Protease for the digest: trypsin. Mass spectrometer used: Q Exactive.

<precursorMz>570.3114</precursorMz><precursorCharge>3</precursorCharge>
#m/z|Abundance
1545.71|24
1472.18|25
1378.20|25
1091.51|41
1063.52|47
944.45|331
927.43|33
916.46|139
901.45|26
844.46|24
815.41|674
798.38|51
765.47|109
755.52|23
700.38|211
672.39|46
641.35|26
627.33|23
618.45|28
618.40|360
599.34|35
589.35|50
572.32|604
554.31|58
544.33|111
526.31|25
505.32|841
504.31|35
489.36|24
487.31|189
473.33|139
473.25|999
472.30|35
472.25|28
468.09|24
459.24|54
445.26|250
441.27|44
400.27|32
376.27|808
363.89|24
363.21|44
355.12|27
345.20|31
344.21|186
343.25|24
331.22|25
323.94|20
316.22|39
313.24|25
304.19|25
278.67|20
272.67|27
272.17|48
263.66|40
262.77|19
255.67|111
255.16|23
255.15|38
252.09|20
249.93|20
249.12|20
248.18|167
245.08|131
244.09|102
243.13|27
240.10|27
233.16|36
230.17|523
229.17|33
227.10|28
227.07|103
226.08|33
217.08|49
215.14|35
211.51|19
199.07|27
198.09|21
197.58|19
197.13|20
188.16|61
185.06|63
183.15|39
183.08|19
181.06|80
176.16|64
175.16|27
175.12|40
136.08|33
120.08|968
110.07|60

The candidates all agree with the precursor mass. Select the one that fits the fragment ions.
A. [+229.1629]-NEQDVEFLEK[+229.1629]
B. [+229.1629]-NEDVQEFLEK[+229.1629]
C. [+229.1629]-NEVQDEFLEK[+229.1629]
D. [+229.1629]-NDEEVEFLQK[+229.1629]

C: [+229.1629]-NEVQDEFLEK[+229.1629]. In terms of matched b and y ions, the counts are 9 for A, 9 for B, 11 for C and 3 for D.

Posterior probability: 99%
Labelled peaks: b_2 473.25 | immonium F 120.08 | y_2 505.32 | y_1 376.27 | b_5 815.41 | b_3 572.32 | intact tag 230.17 | y_3 618.40 | b_6 944.45 | a_2 445.26 | b_4 700.38 | y_2-18 487.31 | b_1 344.21 | a_6 916.46 | int(DE) 245.08 | a_3 544.33 | y_4 765.47 | int(DE-18) 227.07 | int(QD) 244.09 | b_3-18 554.31 | b_5-17 798.38 | int(DE-28) 217.08 | a_7 1063.52 | a_4 672.39 | b_7 1091.51 | a_1 316.22 | int(LE-28) 215.14 | b_6-17 927.43 | int(LE) 243.13